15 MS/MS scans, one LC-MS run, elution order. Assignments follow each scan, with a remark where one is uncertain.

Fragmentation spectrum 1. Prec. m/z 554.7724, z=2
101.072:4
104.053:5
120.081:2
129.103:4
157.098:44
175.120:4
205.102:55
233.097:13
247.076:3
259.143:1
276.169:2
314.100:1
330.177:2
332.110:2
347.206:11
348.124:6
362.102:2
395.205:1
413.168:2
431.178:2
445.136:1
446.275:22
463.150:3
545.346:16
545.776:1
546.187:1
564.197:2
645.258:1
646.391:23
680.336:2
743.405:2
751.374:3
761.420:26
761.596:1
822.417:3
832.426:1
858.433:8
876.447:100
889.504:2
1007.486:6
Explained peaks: 175.120 [y1+] | 276.169 [y2+] | 347.206 [y3+] | 446.275 [y4+] | 545.346 [y5+] | 646.391 [y6+] | 761.420 [y7+] | 876.447 [y8+] | 1007.486 [y9+] | 233.097 [b2+] | 348.124 [b3+] | 463.150 [b4+] | 564.197 [b5+] | 259.143 [y2-NH3+] | 330.177 [y3-NH3+] | 743.405 [y7-H2O+] | 858.433 [y8-H2O+] | 445.136 [b4-H2O+] | 546.187 [b5-H2O+] | 645.258 [b6-H2O+] | 205.102 [a2+] | 247.076 [int MD] | 314.100 [int DDT-H2O] | 332.110 [int DDT] | 362.102 [int MDD] | 431.178 [int DDTV] | 104.053 [Imm-M]
Proposed sequence: TMDDTVVATR - high
Intensity explained: 82%
Taxon: Nitratidesulfovibrio vulgaris
Stretches of unproven order: none

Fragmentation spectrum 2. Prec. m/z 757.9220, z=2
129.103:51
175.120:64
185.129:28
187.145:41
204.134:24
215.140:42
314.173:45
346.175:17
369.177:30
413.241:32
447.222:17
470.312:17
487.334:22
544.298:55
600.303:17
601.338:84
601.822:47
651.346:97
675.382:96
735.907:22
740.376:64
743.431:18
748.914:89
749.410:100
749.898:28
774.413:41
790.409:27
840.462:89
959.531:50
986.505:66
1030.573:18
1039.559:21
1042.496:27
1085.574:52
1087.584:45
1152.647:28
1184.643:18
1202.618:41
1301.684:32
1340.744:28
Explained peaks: 175.120 [y1+] | 675.382 [y6+] | 790.409 [y7+] | 601.338 [y11++] | 185.129 [b2+] | 314.173 [b3+] | 413.241 [b4+] | 840.462 [b8+] | 1039.559 [b10+] | 1152.647 [b11+] | 346.175 [y3-NH3+] | 986.505 [y9-NH3+] | 1085.574 [y10-NH3+] | 1184.643 [y11-NH3+] | 748.914 [parent-H2O++] | 749.410 [parent-NH3++]
Proposed sequence: LAEVVGRDQALSTR - high
Intensity explained: 49%
Taxon: Nitratidesulfovibrio vulgaris
Stretches of unproven order: L1-A2, V5-R7, Q9-A10, S12-T13

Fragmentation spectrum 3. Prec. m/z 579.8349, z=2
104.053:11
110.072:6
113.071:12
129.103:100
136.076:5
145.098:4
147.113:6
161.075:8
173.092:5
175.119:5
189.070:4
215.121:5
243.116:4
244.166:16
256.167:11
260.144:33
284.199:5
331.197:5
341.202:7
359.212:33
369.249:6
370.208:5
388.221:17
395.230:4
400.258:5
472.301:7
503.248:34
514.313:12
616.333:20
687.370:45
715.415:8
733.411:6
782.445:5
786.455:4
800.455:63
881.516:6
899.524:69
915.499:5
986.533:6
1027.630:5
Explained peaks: 175.119 [y1+] | 503.248 [y5+] | 616.333 [y6+] | 786.455 [y8+] | 899.524 [y9+] | 1027.630 [y10+] | 514.313 [y10++] | 260.144 [b2+] | 800.455 [b8+] | 881.516 [y9-H2O+] | 243.116 [b2-NH3+] | 782.445 [b8-H2O+] | 104.053 [Imm-M]
Proposed sequence: MKILGISGSPR - fairly high
Intensity explained: 44%
Stretches of unproven order: L4-G5, S7-G8, S9-P10

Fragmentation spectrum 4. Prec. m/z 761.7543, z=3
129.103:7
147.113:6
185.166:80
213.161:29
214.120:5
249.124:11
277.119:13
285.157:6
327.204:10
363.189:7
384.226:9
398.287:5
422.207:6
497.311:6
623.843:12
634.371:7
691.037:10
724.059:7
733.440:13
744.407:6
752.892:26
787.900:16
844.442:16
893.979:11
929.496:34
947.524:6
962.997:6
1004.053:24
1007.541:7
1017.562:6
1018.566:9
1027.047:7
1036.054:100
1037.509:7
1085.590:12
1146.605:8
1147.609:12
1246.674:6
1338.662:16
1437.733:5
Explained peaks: 147.113 [y1+] | 1338.662 [y12+] | 1437.733 [y13+] | 787.900 [y14++] | 844.442 [y15++] | 893.979 [y16++] | 929.496 [y17++] | 1007.541 [y19++] | 1036.054 [y20++] | 691.037 [y20+++] | 1085.590 [y21++] | 724.059 [y21+++] | 213.161 [b2+] | 327.204 [b4+] | 497.311 [b6+] | 129.103 [y1-H2O+] | 1146.605 [y10-CH4SO+] | 1004.053 [y20-CH4SO++] | 1027.047 [y20-H2O++] | 185.166 [a2+] | 214.120 [int VGG] | 285.157 [int GGVA]
Proposed sequence: LVGGVAVIHVGAATETEM(ox)KEKK - high
Intensity explained: 72%
Taxon: Nitratidesulfovibrio vulgaris
Stretches of unproven order: G11-K21

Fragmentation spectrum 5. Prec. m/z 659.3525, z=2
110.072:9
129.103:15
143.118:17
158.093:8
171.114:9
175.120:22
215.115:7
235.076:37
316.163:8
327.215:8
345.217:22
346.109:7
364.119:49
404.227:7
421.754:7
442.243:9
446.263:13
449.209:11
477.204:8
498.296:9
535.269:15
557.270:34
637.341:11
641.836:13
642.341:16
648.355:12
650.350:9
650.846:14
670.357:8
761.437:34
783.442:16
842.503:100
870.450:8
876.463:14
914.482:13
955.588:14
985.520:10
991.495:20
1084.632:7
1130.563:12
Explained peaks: 175.120 [y1+] | 404.227 [y4+] | 535.269 [y5+] | 648.355 [y6+] | 761.437 [y7+] | 876.463 [y8+] | 991.495 [y9+] | 171.114 [b2+] | 327.215 [b3+] | 442.243 [b4+] | 557.270 [b5+] | 670.357 [b6+] | 783.442 [b7+] | 914.482 [b8+] | 985.520 [b9+] | 158.093 [y1-NH3+] | 215.115 [y2-NH3+] | 316.163 [y3-NH3+] | 1130.563 [y10-NH3+] | 143.118 [a2+] | 650.350 [parent-H2O++] | 650.846 [parent-NH3++]
Proposed sequence: AVRDDLIMATGR - high
Intensity explained: 46%
Taxon: Nitratidesulfovibrio vulgaris
Stretches of unproven order: A1-V2, T10-G11

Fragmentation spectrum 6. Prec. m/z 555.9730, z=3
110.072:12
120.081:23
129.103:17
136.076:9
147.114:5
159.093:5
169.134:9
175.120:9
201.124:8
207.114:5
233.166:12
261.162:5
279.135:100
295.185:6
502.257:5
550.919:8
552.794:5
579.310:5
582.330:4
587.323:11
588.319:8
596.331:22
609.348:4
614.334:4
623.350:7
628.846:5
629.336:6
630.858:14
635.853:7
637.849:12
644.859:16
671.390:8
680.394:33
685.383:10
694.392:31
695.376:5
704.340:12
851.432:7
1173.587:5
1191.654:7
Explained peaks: 279.135 [y2+] | 1191.654 [b10+] | 596.331 [b10++] | 644.859 [b11++] | 694.392 [b12++] | 587.323 [b10-H2O++] | 635.853 [b11-H2O++] | 685.383 [b12-H2O++] | 201.124 [a2+] | 110.072 [Imm-H] | 136.076 [Imm-Y]
Proposed sequence: EVEHRKEIGLPVPY - low

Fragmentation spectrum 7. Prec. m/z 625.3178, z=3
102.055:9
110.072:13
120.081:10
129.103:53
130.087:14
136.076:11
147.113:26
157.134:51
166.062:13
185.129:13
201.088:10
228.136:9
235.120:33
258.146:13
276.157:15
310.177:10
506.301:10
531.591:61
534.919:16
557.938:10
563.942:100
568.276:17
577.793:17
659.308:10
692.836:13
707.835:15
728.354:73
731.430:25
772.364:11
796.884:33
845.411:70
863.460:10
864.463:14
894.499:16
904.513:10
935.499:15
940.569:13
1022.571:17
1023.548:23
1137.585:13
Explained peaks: 147.113 [y1+] | 276.157 [y2+] | 692.836 [y11++] | 728.354 [y12++] | 796.884 [y13++] | 531.591 [y13+++] | 845.411 [y14++] | 563.942 [y14+++] | 185.129 [b2+] | 129.103 [y1-H2O+] | 130.087 [y1-NH3+] | 258.146 [y2-H2O+] | 157.134 [a2+] | 102.055 [Imm-E] | 110.072 [Imm-H] | 120.081 [Imm-F]
Proposed sequence: AIPHAFRPTFAEMEEK - fairly high
Intensity explained: 62%
Taxon: Nitratidesulfovibrio vulgaris
Stretches of unproven order: A1-I2, F6-E14
Likely also present: INEYTQIELK (2+, m/z 625.84): 228.136 [b2+] | 731.430 [y6+] | 894.499 [y7+] | 1023.548 [y8+] | 1137.585 [y9+]

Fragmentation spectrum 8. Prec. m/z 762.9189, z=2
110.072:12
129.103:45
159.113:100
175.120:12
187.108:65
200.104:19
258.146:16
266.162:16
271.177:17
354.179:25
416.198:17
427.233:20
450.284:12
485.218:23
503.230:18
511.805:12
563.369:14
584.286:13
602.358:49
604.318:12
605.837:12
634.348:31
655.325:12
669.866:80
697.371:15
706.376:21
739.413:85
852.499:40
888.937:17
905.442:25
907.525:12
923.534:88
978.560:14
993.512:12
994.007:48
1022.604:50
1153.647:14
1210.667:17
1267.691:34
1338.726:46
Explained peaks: 602.358 [y6+] | 739.413 [y7+] | 852.499 [y8+] | 923.534 [y9+] | 1022.604 [y10+] | 511.805 [y10++] | 1153.647 [y11+] | 1210.667 [y12+] | 605.837 [y12++] | 1267.691 [y13+] | 634.348 [y13++] | 1338.726 [y14+] | 669.866 [y14++] | 187.108 [b2+] | 258.146 [b3+] | 503.230 [b6+] | 697.371 [b15++] | 354.179 [b5-H2O+] | 485.218 [b6-H2O+] | 584.286 [b7-H2O+] | 655.325 [b8-H2O+] | 159.113 [a2+] | 266.162 [int HK] | 450.284 [int AIHK] | 110.072 [Imm-H]
Proposed sequence: SVAGGMVAIHKIGGDI - high
Intensity explained: 74%
Taxon: Nitratidesulfovibrio vulgaris
Stretches of unproven order: S1-V2, K11-D15

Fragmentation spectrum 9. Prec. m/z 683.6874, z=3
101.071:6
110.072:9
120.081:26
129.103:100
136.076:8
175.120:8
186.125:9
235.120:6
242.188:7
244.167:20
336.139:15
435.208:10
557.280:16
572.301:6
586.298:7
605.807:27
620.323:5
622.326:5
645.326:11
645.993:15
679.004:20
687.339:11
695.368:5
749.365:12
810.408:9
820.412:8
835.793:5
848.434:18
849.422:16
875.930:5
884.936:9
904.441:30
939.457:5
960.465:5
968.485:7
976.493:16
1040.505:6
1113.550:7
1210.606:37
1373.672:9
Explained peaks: 175.120 [y1+] | 620.323 [y5+] | 749.365 [y6+] | 848.434 [y7+] | 976.493 [y8+] | 1113.550 [y9+] | 557.280 [y9++] | 1210.606 [y10+] | 605.807 [y10++] | 1373.672 [y11+] | 687.339 [y11++] | 810.408 [y13++] | 875.930 [y14++] | 904.441 [y15++] | 968.485 [y16++] | 645.993 [y16+++] | 242.188 [b2+] | 186.125 [int KG] | 235.120 [int PH] | 336.139 [int GMF] | 435.208 [int GMFV] | 101.071 [Imm-Q] | 110.072 [Imm-H] | 120.081 [Imm-F] | 136.076 [Imm-Y]
Proposed sequence: IKGMFVYPHQVEQVMSR - high
Intensity explained: 59%
Taxon: Nitratidesulfovibrio vulgaris
Stretches of unproven order: F5-V6, Q13-S16

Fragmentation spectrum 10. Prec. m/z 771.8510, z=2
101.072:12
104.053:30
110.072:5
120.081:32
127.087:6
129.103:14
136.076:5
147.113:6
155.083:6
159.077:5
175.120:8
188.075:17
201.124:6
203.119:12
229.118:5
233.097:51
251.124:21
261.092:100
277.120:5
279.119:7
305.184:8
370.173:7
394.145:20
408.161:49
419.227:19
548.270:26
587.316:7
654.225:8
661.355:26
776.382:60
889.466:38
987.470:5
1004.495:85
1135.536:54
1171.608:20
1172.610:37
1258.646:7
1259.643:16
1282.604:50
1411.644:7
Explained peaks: 147.113 [y1+] | 305.184 [y3+] | 419.227 [y4+] | 548.270 [y5+] | 661.355 [y6+] | 776.382 [y7+] | 889.466 [y8+] | 1004.495 [y9+] | 1135.536 [y10+] | 1282.604 [y11+] | 1411.644 [y12+] | 261.092 [b2+] | 408.161 [b3+] | 654.225 [b5+] | 129.103 [y1-H2O+] | 201.124 [y2-NH3+] | 987.470 [y9-NH3+] | 233.097 [a2+] | 159.077 [int SA] | 229.118 [int DI] | 251.124 [int FM-CO] | 277.120 [int EF] | 279.119 [int FM] | 394.145 [int FMD] | 104.053 [Imm-M] | 120.081 [Imm-F]
Proposed sequence: MEFMDIDIENSAK - high
Intensity explained: 82%
Taxon: Nitratidesulfovibrio vulgaris
Stretches of unproven order: S11-A12

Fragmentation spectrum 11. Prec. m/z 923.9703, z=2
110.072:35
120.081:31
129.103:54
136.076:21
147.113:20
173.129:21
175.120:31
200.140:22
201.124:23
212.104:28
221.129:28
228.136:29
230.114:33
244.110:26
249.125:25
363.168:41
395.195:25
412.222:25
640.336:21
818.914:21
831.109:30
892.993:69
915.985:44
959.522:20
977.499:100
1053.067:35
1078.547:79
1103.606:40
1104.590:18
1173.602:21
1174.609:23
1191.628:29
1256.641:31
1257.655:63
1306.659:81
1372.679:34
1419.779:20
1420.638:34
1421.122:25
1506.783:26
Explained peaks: 147.113 [y1+] | 1256.641 [y11+] | 249.125 [b2+] | 363.168 [b3+] | 129.103 [y1-H2O+] | 221.129 [a2+] | 120.081 [Imm-F]
Proposed sequence: TFNIDPNEVLENINSK - fairly high
Intensity explained: 17%
Taxon: Methanococcus maripaludis
Stretches of unproven order: T1-F2, I4-D5, P6-S15

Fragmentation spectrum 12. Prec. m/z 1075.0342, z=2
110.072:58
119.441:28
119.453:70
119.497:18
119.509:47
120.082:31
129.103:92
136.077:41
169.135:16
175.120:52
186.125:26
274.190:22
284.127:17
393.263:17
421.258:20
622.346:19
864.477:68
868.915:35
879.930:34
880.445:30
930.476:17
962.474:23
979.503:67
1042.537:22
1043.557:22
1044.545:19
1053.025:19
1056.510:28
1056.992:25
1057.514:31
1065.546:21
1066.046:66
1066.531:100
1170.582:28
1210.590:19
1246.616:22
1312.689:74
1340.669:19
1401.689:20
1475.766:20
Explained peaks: 175.120 [y1+] | 622.346 [y4+] | 864.477 [y6+] | 979.503 [y7+] | 868.915 [y14++] | 1170.582 [b11+] | 962.474 [y7-NH3+] | 1066.531 [parent-NH3++] | 136.077 [Imm-Y]
Proposed sequence: GLIETAQNEVDDIERQYR - fairly high
Intensity explained: 31%
Taxon: Nitratidesulfovibrio vulgaris
Stretches of unproven order: G1-E4, T5-D11, I13-E14, R15-Y17

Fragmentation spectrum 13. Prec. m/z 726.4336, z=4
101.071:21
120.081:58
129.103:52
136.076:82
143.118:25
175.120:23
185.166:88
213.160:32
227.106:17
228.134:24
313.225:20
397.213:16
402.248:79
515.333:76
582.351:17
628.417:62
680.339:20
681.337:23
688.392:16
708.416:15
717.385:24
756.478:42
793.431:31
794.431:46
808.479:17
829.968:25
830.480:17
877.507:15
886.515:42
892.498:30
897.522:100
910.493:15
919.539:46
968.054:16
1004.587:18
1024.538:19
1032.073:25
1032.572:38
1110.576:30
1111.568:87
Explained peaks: 175.120 [y1+] | 402.248 [y4+] | 515.333 [y5+] | 628.417 [y6+] | 756.478 [y7+] | 919.539 [y8+] | 897.522 [y26+++] | 213.160 [b2+] | 185.166 [a2+] | 228.134 [int IGG] | 397.213 [int PEGI] | 101.071 [Imm-Q] | 136.076 [Imm-Y]
Proposed sequence: LVPEGIVGRVPVKGPVADSLYQLIGGLR - fairly high
Intensity explained: 48%
Taxon: Nitratidesulfovibrio vulgaris
Stretches of unproven order: L1-V2, P3-L20, G25-L27

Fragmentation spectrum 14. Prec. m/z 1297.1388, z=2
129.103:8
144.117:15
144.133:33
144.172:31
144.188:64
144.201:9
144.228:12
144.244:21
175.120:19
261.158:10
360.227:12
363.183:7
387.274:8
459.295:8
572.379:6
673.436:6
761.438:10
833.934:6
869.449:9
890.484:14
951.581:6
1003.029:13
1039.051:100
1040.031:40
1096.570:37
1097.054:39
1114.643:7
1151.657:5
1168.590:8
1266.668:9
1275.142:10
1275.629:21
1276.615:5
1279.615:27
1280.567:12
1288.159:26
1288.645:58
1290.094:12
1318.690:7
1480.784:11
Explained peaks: 175.120 [y1+] | 363.183 [y3+] | 761.438 [y7+] | 890.484 [y8+] | 1039.051 [y19++] | 1096.570 [y20++] | 1288.645 [parent-NH3++]
Proposed sequence: ANTDDMREAASLSVIEELTALGMR - fairly high
Intensity explained: 32%
Taxon: Nitratidesulfovibrio vulgaris
Stretches of unproven order: A1-D4, M6-E16, L18-L21, G22-M23

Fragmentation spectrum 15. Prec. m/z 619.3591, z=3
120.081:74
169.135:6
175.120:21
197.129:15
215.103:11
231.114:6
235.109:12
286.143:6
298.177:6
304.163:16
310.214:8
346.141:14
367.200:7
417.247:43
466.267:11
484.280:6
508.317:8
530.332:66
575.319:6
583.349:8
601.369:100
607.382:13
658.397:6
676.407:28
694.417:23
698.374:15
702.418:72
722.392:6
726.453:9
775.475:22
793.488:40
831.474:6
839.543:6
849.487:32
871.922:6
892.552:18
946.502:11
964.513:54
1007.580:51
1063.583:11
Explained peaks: 175.120 [y1+] | 304.163 [y2+] | 417.247 [y3+] | 530.332 [y4+] | 601.369 [y5+] | 702.418 [y6+] | 849.487 [y7+] | 964.513 [y8+] | 1063.583 [y9+] | 197.129 [b2+] | 310.214 [b3+] | 508.317 [b5+] | 607.382 [b6+] | 694.417 [b7+] | 793.488 [b8+] | 892.552 [b9+] | 1007.580 [b10+] | 831.474 [y7-H2O+] | 946.502 [y8-H2O+] | 676.407 [b7-H2O+] | 775.475 [b8-H2O+] | 169.135 [a2+] | 215.103 [int VD] | 298.177 [int PTV] | 484.280 [int PTVSV] | 583.349 [int PTVSVV] | 120.081 [Imm-F]
Proposed sequence: VPIPTVSVVDFTAILER - high
Intensity explained: 88%
Taxon: Nitratidesulfovibrio vulgaris
Stretches of unproven order: V1-P2, P4-T5

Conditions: Organisms in this study: Nitratidesulfovibrio vulgaris str. Hildenborough and Methanococcus maripaludis S2. Sample details: material: whole cells; medium: CCMA medium, anaerobic, 37 °C; time: stationary phase. For digestion, trypsin was used. The mass spectrometer used was Orbitrap Exploris 480, with HCD as the fragmentation method.